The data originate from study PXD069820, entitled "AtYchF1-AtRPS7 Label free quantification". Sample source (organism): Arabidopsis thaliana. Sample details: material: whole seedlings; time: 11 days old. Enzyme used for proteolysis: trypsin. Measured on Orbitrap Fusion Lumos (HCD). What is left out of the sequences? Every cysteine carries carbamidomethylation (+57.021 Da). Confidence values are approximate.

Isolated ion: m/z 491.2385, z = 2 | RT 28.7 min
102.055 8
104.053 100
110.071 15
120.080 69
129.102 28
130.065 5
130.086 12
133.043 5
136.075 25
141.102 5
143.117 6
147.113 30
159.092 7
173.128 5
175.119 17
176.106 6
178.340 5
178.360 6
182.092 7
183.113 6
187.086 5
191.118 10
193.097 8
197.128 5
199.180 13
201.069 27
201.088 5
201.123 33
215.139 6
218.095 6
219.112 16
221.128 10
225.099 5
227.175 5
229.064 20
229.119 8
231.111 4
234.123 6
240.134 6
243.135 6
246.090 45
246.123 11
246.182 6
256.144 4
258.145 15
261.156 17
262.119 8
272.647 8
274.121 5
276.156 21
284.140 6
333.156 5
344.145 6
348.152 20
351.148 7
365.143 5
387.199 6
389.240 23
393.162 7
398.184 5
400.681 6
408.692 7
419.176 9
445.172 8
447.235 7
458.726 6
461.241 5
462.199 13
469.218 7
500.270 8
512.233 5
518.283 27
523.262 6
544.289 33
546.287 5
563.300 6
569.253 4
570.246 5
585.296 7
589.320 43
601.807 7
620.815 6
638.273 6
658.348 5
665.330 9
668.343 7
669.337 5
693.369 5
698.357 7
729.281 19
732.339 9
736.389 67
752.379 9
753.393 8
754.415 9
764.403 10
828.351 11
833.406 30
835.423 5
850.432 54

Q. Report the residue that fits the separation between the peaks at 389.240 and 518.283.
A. The step is 129.043; glutamate (E) has residue mass 129.043 and matches it.

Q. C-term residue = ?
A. K (lysine).

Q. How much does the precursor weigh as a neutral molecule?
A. Evaluating 2 × (m/z − 1.00728) gives 980.462 Da.

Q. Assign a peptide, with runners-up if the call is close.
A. MNFAEIEK, high, 99%

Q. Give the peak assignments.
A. 147.113 y1, 276.156 y2, 389.240 y3, 518.283 y4, 589.320 y5, 736.389 y6, 850.432 y7, 246.090 b2, 393.162 b3, 129.102 y1-H2O, 130.086 y1-NH3, 258.145 y2-H2O, 500.270 y4-H2O, 833.406 y7-NH3, 229.064 b2-NH3, 218.095 a2, 191.118 internal-FA-CO, 201.088 internal-AE, 215.139 internal-EI-CO, 219.112 internal-FA, 234.123 internal-NF-CO, 243.135 internal-EI, 262.119 internal-NF, 333.156 internal-NFA, 461.241 internal-FAEI, 462.199 internal-NFAE, 102.055 imm. E, 104.053 imm. M, 120.080 imm. F

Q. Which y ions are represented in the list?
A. y1, y2, y3, y4, y5, y6 and y7.

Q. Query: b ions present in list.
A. b2 and b3.

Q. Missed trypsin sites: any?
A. It has none.

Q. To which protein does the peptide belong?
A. Dihydrolipoyllysine-residue succinyltransferase component of 2-oxoglutarate dehydrogenase complex 2, mitochondrial (At4g26910, Q8H107), residues 349 to 356 (not unique: other genes encoding it, 2).